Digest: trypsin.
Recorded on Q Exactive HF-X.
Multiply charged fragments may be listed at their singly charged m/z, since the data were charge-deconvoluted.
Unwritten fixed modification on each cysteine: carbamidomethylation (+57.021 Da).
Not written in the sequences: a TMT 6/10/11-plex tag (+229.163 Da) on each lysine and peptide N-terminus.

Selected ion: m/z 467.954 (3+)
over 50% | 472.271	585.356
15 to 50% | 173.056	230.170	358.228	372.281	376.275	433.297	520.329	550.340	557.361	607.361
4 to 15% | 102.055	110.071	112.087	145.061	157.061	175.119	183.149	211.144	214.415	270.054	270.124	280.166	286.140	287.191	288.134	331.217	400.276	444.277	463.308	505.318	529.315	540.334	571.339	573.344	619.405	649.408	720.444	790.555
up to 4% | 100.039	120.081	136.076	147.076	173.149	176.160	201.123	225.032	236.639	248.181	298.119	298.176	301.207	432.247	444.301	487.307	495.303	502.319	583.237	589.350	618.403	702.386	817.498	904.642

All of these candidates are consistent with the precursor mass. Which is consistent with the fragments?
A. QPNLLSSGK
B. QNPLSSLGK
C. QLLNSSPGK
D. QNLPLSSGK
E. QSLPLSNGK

Option D.

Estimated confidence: 99%
Identified fragments:
mz,ion
472.271,b2
585.356,b3
607.361,y4
230.170,whole tag
376.275,y1
433.297,y2
557.361,a3
520.329,y3
358.228,b1
183.149,int(LP-CO)
720.444,y5
444.277,a2
145.061,int(SG)
211.144,int(LP)
280.166,int(PLS-H2O)
817.498,y6
502.319,y3-H2O
298.176,int(PLS)
589.350,y4-H2O
201.123,int(LS)